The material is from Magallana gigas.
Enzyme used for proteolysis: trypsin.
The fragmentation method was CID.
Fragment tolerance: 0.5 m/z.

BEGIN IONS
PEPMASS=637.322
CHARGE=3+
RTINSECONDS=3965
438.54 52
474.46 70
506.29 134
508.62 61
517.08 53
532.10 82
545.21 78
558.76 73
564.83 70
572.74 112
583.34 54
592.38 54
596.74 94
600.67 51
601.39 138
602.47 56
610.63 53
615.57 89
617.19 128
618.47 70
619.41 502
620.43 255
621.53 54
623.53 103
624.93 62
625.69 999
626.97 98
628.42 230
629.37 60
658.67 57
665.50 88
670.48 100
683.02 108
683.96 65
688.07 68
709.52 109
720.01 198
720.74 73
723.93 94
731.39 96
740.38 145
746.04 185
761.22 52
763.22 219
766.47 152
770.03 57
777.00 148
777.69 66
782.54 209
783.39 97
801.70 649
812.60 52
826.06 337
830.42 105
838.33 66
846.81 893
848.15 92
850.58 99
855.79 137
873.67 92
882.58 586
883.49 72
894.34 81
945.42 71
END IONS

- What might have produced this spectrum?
    TVTNEWVDAQTEYLIK: almost certain

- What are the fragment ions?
  b15^2 (882.58) | b14^2 (826.06) | y6 (766.47) | y14^2 (855.79) | b10^2 (572.74) | b7 (830.42) | b11^2 (623.53) | b6 (731.39) | y5 (665.50) | y7 (894.34) | b5 (545.21) | b8 (945.42)

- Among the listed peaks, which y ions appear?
  y5, y6, y7 and y14.

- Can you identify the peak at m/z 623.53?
  The peak at m/z 623.53 is b11^2: the first 11 residues (TVTNEWVDAQT), charge 2+.